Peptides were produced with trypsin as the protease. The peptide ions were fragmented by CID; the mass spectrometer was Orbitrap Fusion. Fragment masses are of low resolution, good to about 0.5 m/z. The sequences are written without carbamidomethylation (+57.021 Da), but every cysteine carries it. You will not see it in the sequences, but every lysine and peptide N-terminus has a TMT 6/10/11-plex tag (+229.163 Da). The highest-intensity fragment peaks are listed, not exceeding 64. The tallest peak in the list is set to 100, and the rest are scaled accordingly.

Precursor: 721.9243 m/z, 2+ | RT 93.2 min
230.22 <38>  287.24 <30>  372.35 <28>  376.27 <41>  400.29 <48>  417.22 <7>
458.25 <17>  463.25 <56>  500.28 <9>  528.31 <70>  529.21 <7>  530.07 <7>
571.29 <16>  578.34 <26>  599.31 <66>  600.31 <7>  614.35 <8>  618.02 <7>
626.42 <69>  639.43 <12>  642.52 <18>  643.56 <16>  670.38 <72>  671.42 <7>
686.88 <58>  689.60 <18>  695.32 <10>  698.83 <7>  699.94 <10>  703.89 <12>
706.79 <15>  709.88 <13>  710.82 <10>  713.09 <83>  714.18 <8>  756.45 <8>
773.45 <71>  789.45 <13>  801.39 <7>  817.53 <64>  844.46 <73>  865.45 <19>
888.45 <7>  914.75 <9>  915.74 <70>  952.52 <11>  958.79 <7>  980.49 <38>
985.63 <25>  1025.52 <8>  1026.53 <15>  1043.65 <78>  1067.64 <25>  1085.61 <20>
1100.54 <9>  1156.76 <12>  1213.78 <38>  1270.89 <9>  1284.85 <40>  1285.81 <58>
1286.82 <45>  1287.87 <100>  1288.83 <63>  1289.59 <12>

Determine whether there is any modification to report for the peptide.
The answer is no.

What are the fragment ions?
y1 +K = 376.27; y2 +S = 463.25; y3 +Y = 626.42; y4 +F = 773.45; y5 +A = 844.46; y6^2+ +A = 458.25; y7 +Q = 1043.65; y8 +I = 1156.76; b1 +G = 287.24; b2 +I = 400.29; b3 +Q = 528.31; b4 +A = 599.31; b5 +A = 670.38; b6 +F = 817.53; b7 +Y = 980.49; b8 +S = 1067.64; y4-17 = 756.45; y7-18 = 1025.52; y7-17 = 1026.53; a2 = 372.35; a3 = 500.28; a6 = 789.45; a7 = 952.52; prec-18^2+ = 713.09; b3 M+1 = 529.21; b4 M+1 = 600.31; b5 M+1 = 671.42

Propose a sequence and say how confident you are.
GIQAAFYSK
Estimated confidence: very strong, 99%
Other contenders: none

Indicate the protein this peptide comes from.
WASH complex subunit 4 (PAPYR_618, A0ABQ8UUT7), residues 496 to 504.